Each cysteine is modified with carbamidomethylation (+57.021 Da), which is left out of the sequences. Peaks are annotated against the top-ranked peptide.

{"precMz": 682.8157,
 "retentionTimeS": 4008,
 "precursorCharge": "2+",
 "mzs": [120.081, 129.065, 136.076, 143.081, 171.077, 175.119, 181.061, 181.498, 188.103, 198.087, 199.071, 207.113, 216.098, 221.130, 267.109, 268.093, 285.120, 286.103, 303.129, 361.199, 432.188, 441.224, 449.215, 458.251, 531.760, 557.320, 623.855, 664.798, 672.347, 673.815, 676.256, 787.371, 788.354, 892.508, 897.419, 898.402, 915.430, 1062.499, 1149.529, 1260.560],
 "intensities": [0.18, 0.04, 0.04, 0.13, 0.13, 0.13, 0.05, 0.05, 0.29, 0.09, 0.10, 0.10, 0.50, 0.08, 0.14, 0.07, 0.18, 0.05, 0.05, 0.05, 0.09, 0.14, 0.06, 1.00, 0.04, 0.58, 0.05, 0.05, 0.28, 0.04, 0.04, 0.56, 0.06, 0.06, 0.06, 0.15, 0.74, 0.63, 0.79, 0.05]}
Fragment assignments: 175.119 [y1] | 361.199 [y2] | 458.251 [y3] | 557.320 [y4] | 672.347 [y5] | 787.371 [y6] | 915.430 [y7] | 1062.499 [y8] | 1149.529 [y9] | 216.098 [b2] | 303.129 [b3] | 441.224 [y3-NH3] | 897.419 [y7-H2O] | 898.402 [y7-NH3] | 449.215 [y7-H2O²⁺] | 198.087 [b2-H2O] | 199.071 [b2-NH3] | 285.120 [b3-H2O] | 286.103 [b3-NH3] | 432.188 [b4-H2O] | 676.256 [b6-NH3] | 188.103 [a2] | 673.815 [prec-H2O²⁺] | 120.081 [imm(F)]
Suggested sequence: NTSFQDDVPWR
Match probability: 99%
Other possibilities: none
Elemental formula: C60H85N17O20; Precursor mass error: +0.9 ppm; Bond coverage: 9 of 10; Organism: Pisum sativum; Order taken from the database: N1-T2

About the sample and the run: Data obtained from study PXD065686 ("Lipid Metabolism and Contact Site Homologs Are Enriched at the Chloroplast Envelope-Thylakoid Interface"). This one is from Lathyrus oleraceus. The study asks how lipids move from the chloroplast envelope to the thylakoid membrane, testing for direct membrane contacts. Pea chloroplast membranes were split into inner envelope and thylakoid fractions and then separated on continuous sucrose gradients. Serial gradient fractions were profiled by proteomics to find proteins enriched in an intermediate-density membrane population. Sample conditions: material: chloroplast membrane fraction; extract: sucrose gradient membrane fraction, in-gel tryptic digest. The peptides result from digestion with trypsin. The mass spectrometer used for acquisition was Orbitrap Eclipse.